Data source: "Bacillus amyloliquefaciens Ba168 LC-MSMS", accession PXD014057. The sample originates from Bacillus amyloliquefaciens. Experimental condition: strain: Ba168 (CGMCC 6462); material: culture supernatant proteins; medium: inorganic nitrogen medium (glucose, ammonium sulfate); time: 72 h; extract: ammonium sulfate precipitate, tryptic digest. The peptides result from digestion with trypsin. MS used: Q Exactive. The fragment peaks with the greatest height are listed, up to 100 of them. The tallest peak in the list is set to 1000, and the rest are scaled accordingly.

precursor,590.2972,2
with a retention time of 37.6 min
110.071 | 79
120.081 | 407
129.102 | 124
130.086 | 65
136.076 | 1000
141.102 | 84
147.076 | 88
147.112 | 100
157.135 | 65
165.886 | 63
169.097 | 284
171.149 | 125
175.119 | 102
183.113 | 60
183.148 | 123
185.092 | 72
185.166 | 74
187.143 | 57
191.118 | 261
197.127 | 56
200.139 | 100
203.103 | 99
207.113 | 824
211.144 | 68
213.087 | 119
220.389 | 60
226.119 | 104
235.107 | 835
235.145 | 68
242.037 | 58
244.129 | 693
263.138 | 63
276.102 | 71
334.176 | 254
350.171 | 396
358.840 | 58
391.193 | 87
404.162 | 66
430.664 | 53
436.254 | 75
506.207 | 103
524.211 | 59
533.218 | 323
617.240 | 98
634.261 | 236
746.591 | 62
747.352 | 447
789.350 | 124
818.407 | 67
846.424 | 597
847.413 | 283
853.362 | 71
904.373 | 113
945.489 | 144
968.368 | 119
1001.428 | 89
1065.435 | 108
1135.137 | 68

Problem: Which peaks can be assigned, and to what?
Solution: y1 147.11; y4 506.21; y5 634.26; y6 747.35; y7 846.42; y8 945.49; b2 235.11; b3 334.18; y1-H2O 129.10; y1-NH3 130.09; y5-NH3 617.24; a2 207.11; YV-CO internal 235.15; YV internal 263.14; imm. Y 136.08

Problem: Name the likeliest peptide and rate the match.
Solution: {"AYVVLQDDEK": "99%"}

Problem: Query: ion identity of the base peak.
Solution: m/z 136.076 is due to imm. Y, that is, the immonium ion of tyrosine.

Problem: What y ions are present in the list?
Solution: y1, y4, y5, y6, y7 and y8.

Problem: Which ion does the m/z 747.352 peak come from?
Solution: mz=747.352; ion=y6; description=the last 6 residues (LQDDEK), charge 1+